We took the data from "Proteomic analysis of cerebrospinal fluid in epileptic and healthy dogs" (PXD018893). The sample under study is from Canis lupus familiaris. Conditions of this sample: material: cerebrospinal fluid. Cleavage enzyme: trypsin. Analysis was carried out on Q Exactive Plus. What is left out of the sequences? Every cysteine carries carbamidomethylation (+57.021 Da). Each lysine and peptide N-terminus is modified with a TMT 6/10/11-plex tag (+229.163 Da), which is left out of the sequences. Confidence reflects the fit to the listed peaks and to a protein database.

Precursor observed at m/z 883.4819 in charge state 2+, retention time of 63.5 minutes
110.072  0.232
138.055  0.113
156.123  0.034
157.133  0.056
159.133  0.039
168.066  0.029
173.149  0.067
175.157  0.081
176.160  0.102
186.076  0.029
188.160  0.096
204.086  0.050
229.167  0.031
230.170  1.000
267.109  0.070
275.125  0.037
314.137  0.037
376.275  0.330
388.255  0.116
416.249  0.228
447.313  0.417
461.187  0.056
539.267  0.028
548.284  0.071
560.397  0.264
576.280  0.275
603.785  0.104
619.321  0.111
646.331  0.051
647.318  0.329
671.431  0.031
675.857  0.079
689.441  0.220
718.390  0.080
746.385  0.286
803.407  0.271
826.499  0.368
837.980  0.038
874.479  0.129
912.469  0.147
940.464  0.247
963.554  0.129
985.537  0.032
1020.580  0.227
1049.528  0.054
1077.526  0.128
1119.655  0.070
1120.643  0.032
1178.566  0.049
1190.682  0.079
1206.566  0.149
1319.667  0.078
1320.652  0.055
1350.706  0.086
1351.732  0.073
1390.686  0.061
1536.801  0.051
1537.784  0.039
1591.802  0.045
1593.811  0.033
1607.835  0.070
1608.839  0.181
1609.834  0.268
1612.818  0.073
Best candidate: WCAVGHHEIAK 0.99
Elemental formula: C74[13C]8H126N20[15N]2O19S
Theoretical neutral mass: 1764.9499 Da
Error: -0.4 ppm
Intensity explained: 78%
Bonds covered: 10 of 10
Peak labels: 230.170 is tag ion; 447.313 is y2+; 826.499 is y5+; 376.275 is y1+; 647.318 is b3+; 746.385 is b4+; 576.280 is b2+; 803.407 is b5+; 560.397 is y3+; 940.464 is b6+; 110.072 is immonium H; 416.249 is b1+; 1020.580 is y7+; 689.441 is y4+; 1206.566 is b8+; 912.469 is a6+; 963.554 is y6+; 874.479 is parent-H2O++; 1077.526 is b7+; 388.255 is a1+; 619.321 is a3+; 603.785 is b8++; 1350.706 is y10+; 718.390 is a4+; 675.857 is y10++; 1190.682 is y9+; 548.284 is a2+; 267.109 is int. HE; 1119.655 is y8+; 1390.686 is b10+; 461.187 is int. GHHE; 1049.528 is a7+; 1178.566 is a8+; 275.125 is int. HH; 671.431 is y4-H2O+; 539.267 is b7++